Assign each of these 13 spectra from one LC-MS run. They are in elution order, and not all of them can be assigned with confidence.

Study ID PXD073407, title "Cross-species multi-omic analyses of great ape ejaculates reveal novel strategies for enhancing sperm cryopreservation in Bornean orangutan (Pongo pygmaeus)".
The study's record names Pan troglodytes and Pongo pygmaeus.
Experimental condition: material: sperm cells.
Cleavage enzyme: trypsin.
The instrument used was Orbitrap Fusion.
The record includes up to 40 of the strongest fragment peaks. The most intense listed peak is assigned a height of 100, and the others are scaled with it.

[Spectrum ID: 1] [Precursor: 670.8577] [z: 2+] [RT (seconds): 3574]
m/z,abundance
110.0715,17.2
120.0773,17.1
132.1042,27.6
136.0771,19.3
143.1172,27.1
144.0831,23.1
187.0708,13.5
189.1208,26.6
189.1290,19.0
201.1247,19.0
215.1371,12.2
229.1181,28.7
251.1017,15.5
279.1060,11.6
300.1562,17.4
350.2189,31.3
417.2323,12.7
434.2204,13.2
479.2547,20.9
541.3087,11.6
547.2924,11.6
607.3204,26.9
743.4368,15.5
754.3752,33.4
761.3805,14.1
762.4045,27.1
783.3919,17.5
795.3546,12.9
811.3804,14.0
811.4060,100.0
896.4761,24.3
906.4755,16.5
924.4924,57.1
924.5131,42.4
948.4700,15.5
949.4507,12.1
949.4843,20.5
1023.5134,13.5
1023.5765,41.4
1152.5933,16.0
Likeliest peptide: VIHEQFGIVEGL - confident
Molecular formula: C62H97N15O18
Share of listed intensity explained: 53%
Bond coverage: 9 of 11
Protein: Glyceraldehyde-3-phosphate dehydrogenase (GAPDHS, H2QG30)
Neutral mass: 1339.701 Da
Peptide ends: one end was not made by the enzyme
Interpreted peaks: 110.0715 Imm-H | 132.1042 y1 | 187.0708 EG internal | 189.1208 y2 | 229.1181 VE internal | 300.1562 y3-H2O | 350.2189 b3 | 417.2323 y4 | 479.2547 b4 | 607.3204 b5 | 754.3752 b6 | 811.4060 b7 | 906.4755 b8-H2O | 924.4924 b8 | 1023.5765 b9 | 1152.5933 b10

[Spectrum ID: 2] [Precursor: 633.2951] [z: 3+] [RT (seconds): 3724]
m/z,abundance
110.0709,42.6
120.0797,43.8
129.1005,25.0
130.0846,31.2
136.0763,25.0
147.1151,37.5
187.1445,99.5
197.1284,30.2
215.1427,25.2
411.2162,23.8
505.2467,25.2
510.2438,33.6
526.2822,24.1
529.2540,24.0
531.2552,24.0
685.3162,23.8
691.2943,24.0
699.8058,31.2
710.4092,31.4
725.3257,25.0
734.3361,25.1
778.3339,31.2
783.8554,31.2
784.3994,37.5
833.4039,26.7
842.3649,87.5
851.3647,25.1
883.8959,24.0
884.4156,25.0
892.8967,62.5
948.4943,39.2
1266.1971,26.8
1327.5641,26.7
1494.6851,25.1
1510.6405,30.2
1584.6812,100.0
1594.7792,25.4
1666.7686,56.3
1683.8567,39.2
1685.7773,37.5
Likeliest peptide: not identified
Neutral mass: 1896.863 Da

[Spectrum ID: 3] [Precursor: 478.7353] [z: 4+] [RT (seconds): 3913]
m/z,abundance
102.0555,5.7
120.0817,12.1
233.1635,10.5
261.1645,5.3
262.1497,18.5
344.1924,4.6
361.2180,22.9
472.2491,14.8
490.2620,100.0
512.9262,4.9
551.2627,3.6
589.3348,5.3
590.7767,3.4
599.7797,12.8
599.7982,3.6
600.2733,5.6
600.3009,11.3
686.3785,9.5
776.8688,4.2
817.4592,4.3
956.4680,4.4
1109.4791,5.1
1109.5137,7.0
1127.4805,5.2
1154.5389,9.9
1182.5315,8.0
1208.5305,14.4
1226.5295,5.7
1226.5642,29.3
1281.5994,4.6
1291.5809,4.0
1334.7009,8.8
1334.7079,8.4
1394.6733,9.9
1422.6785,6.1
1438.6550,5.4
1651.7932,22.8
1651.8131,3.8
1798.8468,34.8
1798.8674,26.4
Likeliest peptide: LFDSDPITVTVPVEVSR with a calcium ion in place of two protons (+37.947 Da) (unlocalised) - probable
Protein: Clusterin (CLU, A0A6D2WXD2)
Neutral mass: 1910.912 Da
Interpreted peaks: 102.0555 Imm-E | 120.0817 Imm-F | 233.1635 a2 | 261.1645 b2 | 262.1497 y2 | 344.1924 y3-NH3 | 361.2180 y3 | 472.2491 y4-H2O | 490.2620 y4 | 589.3348 y5 | 686.3785 y6 | 956.4680 precursor²⁺ | 1109.4791 b10-H2O | 1127.4805 b10 | 1208.5305 b11-H2O | 1226.5642 b11 | 1422.6785 b13 | 1651.7932 y15 | 1798.8468 y16

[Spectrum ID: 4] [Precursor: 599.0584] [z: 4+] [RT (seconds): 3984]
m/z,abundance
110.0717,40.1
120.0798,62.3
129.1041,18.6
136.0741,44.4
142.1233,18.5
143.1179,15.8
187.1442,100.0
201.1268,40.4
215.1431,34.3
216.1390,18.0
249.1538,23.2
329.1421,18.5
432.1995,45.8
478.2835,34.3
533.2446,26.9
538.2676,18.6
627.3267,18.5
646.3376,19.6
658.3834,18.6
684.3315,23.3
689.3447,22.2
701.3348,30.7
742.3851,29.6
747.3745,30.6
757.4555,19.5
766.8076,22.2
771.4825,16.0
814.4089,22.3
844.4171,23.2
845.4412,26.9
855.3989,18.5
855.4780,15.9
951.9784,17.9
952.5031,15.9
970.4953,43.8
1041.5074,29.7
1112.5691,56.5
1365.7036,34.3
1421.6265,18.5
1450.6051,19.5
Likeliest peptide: LTLYDIAHTPGVAADLS[Formyl]HIETK - unlikely; or LTLYDIAHTPGVAADLSHIET[Formyl]K - unlikely
The site of the modification is ambiguous.
Neutral mass: 2392.204 Da
Interpreted peaks, taking the likeliest candidate: 110.0717 Imm-H | 129.1041 y1-H2O | 136.0741 Imm-Y | 187.1442 a2 | 215.1431 b2 | 689.3447 y19³⁺ | 742.3851 y6 | 855.4780 y7 | 951.9784 y18²⁺ | 952.5031 b18²⁺ | 970.4953 y8 | 1041.5074 y9 | 1112.5691 y10 | 1365.7036 y13

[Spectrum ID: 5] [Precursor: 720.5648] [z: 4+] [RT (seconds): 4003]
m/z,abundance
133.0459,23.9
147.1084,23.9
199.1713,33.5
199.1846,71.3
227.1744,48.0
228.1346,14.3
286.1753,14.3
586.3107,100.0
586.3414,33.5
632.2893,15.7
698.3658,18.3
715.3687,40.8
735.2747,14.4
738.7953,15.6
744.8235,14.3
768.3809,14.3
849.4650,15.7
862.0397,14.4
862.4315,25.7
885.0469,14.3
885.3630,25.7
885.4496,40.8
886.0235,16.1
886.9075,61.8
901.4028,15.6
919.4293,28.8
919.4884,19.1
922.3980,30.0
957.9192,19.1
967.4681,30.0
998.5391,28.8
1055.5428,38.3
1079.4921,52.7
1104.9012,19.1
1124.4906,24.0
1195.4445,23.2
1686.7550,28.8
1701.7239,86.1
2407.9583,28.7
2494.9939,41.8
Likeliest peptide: none found
Neutral mass: 2878.230 Da

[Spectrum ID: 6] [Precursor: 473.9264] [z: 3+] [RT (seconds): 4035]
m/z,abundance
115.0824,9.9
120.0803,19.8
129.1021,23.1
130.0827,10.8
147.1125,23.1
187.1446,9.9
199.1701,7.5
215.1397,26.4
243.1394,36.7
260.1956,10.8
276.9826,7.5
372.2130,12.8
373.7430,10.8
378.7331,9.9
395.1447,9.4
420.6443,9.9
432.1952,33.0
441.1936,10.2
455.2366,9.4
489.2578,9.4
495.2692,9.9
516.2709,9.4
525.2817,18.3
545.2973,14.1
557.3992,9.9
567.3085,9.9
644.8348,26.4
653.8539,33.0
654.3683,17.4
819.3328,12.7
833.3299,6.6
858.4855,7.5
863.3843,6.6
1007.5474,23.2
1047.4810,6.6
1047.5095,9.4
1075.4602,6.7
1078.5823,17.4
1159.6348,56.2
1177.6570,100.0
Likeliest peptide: LEVAPISDIIAIK and a calcium ion in place of two protons (+37.947 Da), position not fixed by the fragments - probable
Neutral mass: 1418.757 Da
Interpreted peaks: 129.1021 y1-H2O | 147.1125 y1 | 215.1397 a2 | 260.1956 y2 | 495.2692 y9-H2O²⁺ | 557.3992 y5 | 644.8348 y12-H2O²⁺ | 653.8539 y12²⁺ | 863.3843 b8 | 1007.5474 y9 | 1078.5823 y10 | 1159.6348 y11-H2O | 1177.6570 y11

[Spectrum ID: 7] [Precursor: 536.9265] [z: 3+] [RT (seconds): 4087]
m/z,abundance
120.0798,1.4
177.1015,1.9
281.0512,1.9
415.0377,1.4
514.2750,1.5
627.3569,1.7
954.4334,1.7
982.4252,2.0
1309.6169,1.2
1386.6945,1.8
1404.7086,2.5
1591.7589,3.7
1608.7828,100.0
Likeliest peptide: GFQQLLQELNQPR, carrying a calcium ion in place of two protons (+37.947 Da) at an undetermined site - possible
Neutral mass: 1607.758 Da
Interpreted peaks: 120.0798 Imm-F | 177.1015 a2 | 514.2750 y4 | 627.3569 y5 | 954.4334 a8 | 982.4252 b8 | 1386.6945 y11-H2O | 1404.7086 y11 | 1608.7828 precursor

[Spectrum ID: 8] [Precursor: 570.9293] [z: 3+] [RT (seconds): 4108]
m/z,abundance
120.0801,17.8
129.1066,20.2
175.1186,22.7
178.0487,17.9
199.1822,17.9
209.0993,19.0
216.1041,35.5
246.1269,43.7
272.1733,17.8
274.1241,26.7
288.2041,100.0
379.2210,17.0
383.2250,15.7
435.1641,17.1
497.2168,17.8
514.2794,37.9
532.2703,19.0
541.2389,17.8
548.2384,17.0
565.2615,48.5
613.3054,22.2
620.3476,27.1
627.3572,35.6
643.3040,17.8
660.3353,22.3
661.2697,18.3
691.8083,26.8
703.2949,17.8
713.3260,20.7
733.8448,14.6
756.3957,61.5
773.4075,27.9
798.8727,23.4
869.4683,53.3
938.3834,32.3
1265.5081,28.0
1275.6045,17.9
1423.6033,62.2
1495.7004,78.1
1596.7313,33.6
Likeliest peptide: NTLEEIAELQEDIR with a calcium ion in place of two protons (+37.947 Da); the site is not settled - probable
Neutral mass: 1709.766 Da
Interpreted peaks: 175.1186 y1 | 288.2041 y2 | 532.2703 y4 | 565.2615 precursor-NH3³⁺ | 643.3040 y5-NH3 | 660.3353 y5 | 691.8083 y11²⁺ | 756.3957 y6-NH3 | 773.4075 y6 | 798.8727 y13²⁺ | 938.3834 b8 | 1423.6033 b12 | 1495.7004 y12 | 1596.7313 y13

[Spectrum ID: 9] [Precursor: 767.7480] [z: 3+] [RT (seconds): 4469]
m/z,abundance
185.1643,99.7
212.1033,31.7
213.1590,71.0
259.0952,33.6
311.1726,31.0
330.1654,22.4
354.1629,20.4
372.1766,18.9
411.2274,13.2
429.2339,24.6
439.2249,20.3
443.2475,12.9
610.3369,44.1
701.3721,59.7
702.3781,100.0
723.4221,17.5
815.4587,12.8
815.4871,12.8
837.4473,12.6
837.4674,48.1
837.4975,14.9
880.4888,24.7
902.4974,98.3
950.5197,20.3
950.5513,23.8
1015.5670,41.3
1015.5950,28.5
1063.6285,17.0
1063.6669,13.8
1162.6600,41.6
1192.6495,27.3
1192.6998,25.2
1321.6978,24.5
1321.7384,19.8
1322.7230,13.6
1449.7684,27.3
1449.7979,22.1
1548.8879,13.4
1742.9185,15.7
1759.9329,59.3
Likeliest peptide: no confident match
Neutral mass: 2300.222 Da

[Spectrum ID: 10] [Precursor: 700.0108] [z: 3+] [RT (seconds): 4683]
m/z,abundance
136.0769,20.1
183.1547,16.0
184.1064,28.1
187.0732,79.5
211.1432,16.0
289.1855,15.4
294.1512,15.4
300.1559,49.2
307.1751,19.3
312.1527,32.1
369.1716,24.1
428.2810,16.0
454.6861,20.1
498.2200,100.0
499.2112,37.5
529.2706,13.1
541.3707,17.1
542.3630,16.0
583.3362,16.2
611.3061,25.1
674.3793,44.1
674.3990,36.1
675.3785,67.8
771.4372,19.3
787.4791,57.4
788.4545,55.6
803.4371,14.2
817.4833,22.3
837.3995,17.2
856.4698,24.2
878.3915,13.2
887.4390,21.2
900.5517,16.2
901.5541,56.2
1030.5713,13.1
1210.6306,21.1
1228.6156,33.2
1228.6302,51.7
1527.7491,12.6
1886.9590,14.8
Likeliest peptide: NPLTTVEDPYLFELPALK, carrying a calcium ion in place of two protons (+37.947 Da) at an undetermined site - possible
Neutral mass: 2097.011 Da
Interpreted peaks: 136.0769 Imm-Y | 184.1064 a2 | 307.1751 b3-H2O | 428.2810 y4 | 541.3707 y5 | 817.4833 y7 | 887.4390 y15²⁺ | 1886.9590 y16

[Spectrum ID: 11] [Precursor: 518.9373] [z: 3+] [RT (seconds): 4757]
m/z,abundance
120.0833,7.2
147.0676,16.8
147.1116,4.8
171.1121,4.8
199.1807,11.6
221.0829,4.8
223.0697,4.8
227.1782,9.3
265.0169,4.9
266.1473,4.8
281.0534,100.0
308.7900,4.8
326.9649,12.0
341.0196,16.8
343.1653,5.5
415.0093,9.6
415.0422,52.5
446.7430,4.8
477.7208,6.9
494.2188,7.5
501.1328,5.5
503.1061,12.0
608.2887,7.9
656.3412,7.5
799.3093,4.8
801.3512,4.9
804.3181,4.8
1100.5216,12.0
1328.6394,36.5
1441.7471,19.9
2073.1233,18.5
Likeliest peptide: LLLDLSC[Carbamidomethyl]EISLLK plus a calcium ion in place of two protons (+37.947 Da), site not determined - probable
Neutral mass: 1553.790 Da
Interpreted peaks: 147.1116 y1 | 199.1807 a2 | 227.1782 b2 | 494.2188 y8²⁺ | 608.2887 y10²⁺ | 1100.5216 y9 | 1328.6394 y11 | 1441.7471 y12

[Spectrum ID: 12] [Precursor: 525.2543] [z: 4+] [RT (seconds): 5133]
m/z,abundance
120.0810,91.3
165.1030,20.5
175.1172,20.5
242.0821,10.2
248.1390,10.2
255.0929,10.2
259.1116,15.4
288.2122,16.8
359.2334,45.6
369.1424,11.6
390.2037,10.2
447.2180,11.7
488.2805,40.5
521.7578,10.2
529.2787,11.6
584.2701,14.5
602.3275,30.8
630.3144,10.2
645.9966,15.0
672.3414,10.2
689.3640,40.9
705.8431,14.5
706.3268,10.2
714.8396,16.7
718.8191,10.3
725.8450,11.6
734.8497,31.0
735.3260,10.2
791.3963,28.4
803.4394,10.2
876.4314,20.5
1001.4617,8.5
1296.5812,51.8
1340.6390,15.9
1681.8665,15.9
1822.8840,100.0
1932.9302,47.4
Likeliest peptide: FQAAVLEELQELSNEALR with a calcium ion in place of two protons (+37.947 Da) (unlocalised) - possible
Neutral mass: 2096.988 Da
Interpreted peaks: 120.0810 Imm-F | 175.1172 y1 | 248.1390 a2 | 259.1116 b2-NH3 | 359.2334 y3 | 488.2805 y4 | 521.7578 y9-NH3²⁺ | 602.3275 y5 | 672.3414 y6-NH3 | 689.3640 y6 | 876.4314 y15²⁺ | 1296.5812 b11 | 1822.8840 y16 | 1932.9302 y17-H2O

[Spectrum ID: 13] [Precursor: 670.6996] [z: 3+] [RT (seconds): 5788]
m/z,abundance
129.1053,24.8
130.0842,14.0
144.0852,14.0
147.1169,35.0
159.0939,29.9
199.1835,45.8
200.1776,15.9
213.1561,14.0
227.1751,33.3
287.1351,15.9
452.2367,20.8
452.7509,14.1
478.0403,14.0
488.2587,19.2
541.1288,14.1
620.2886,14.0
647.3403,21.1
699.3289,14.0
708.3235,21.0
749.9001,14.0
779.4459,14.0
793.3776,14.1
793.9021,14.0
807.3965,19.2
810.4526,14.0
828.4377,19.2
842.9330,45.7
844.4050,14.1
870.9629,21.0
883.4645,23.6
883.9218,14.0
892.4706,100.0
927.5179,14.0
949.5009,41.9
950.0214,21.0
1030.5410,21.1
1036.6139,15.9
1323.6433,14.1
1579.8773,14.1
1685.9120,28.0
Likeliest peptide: unassigned
Neutral mass: 2009.077 Da